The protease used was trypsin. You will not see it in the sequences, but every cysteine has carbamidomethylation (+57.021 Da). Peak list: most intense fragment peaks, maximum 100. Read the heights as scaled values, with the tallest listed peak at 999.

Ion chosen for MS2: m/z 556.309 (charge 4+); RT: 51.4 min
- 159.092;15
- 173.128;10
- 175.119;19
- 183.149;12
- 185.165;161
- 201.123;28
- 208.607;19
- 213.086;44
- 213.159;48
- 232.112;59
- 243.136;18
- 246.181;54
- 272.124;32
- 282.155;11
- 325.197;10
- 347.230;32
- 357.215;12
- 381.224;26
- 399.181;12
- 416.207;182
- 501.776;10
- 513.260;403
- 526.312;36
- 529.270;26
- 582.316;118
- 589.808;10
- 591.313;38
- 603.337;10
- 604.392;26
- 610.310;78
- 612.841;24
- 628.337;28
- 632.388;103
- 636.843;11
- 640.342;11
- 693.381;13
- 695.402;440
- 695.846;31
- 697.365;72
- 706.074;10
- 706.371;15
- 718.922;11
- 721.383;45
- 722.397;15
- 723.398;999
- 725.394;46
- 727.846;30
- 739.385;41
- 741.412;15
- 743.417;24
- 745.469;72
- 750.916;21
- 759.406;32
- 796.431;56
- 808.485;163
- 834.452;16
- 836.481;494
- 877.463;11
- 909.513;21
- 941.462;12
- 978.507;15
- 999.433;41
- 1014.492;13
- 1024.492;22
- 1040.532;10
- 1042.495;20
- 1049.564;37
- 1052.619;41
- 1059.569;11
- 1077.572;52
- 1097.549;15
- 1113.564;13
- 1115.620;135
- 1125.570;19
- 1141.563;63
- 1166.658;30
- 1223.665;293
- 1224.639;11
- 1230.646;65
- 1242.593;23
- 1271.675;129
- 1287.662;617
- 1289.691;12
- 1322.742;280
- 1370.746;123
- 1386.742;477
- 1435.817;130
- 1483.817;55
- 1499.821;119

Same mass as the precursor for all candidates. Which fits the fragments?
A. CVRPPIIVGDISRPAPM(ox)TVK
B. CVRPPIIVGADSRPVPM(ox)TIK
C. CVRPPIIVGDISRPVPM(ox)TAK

It's A: CVRPPIIVGDISRPAPM(ox)TVK. Matched fragment ions of the b and y series: 16 for A, 10 for B and 13 for C.

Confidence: 99%
Ion assignments: [(723.40, "b6"), (1287.66, "y12"), (836.48, "b7"), (1386.74, "y13"), (695.40, "a6"), (513.26, "b4"), (1223.67, "y12-CH4SO"), (1322.74, "y13-CH4SO"), (416.21, "b3"), (808.49, "a7"), (185.17, "internal IV-CO"), (1115.62, "y10"), (1435.82, "y14-CH4SO"), (1499.82, "y14"), (582.32, "a5"), (610.31, "b5"), (1230.65, "y11"), (232.11, "a2"), (246.18, "y2"), (213.16, "internal IV"), (591.31, "y5"), (272.12, "internal VGD"), (759.41, "y7"), (347.23, "y3"), (1166.66, "y11-CH4SO"), (201.12, "internal IS"), (208.61, "b3++"), (706.37, "b6-NH3"), (741.41, "y14-H2O++"), (1289.69, "b12-H2O"), (399.18, "b3-NH3"), (173.13, "internal IS-CO"), (501.78, "y9++"), (325.20, "internal RPA")]